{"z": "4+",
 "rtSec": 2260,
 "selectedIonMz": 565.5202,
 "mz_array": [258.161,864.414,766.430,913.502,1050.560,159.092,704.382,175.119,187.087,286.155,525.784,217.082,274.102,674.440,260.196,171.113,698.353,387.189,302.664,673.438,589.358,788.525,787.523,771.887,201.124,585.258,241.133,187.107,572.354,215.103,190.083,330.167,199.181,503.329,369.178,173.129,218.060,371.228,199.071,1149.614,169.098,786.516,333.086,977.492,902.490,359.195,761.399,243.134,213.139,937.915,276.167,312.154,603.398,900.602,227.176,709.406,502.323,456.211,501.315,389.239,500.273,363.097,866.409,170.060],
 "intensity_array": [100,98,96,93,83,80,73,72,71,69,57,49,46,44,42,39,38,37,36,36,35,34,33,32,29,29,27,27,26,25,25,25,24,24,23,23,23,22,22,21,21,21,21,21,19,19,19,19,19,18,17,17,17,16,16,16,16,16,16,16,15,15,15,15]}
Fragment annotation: 175.119 [y1], 501.315 [y4], 572.354 [y5], 709.406 [y6], 766.430 [y7], 913.502 [y8], 1050.560 [y9], 525.784 [y9++], 698.353 [y12++], 771.887 [y13++], 286.155 [b2], 258.161 [a2], 333.086 [DGC(cam) internal], 159.092 [immonium W]
Leading candidate: VWVDGC(cam)FDMVHFGHANLVR 0.99
Chemical formula: C102H147N29O26S2
Share of listed intensity explained: 36%
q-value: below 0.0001

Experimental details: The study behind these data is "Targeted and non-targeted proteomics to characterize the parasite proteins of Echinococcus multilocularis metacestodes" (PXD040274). Material from Echinococcus multilocularis was analysed. Experimental condition: material: metacestode vesicle tissue; method: nanoLC C18, Q Exactive, data-dependent label-free. The protein sample was treated with trypsin for digestion. The peptide ions were fragmented by HCD.